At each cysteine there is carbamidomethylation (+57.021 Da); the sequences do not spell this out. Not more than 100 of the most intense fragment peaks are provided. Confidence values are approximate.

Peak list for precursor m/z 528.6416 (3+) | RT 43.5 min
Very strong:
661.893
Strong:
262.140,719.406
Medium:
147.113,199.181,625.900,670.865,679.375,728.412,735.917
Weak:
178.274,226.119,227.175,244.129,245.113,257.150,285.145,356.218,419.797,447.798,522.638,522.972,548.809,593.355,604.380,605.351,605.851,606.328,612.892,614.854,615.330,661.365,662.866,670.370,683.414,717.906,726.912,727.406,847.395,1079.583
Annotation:
y1: 147.113
y2: 262.140
y10 2+: 614.854
y11 2+: 679.375
y12 2+: 735.917
b2: 227.175
b3: 356.218
b7 2+: 447.798
b10 2+: 604.380
b11 2+: 661.893
b12 2+: 719.406
y2-H2O: 244.129
y2-NH3: 245.113
y10-H2O 2+: 605.851
y11-H2O 2+: 670.370
y11-NH3 2+: 670.865
y12-H2O 2+: 726.912
y12-NH3 2+: 727.406
a2: 199.181
p-H2O 3+: 522.638
p-NH3 3+: 522.972
Possible sequences:
- LLELIRRLAEDDK [firm]
Modified residues: none; Formula: C69H122N20O22; Precursor error: -0.8 ppm; Explained intensity: 83%; Bond coverage: 7 of 12; Order not fixed by the main ion series: L4-R7, L8-E10

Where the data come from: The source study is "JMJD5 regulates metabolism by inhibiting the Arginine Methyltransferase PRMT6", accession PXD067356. Species listed for the study: Homo sapiens and Mus musculus. The study asks how the dioxygenase JMJD5 acts on its targets and identifies arginine hydroxylation of ISY1, which then inhibits PRMT6. These runs analyse ISY1 in the presence of wild-type or catalytically dead JMJD5, in triplicate, presumably to detect the JMJD5-dependent hydroxylation. The sample: genotype: JMJD5 catalytically dead mutant. Protease used: trypsin. Acquisition details: instrument Orbitrap Fusion Lumos, fragmentation HCD.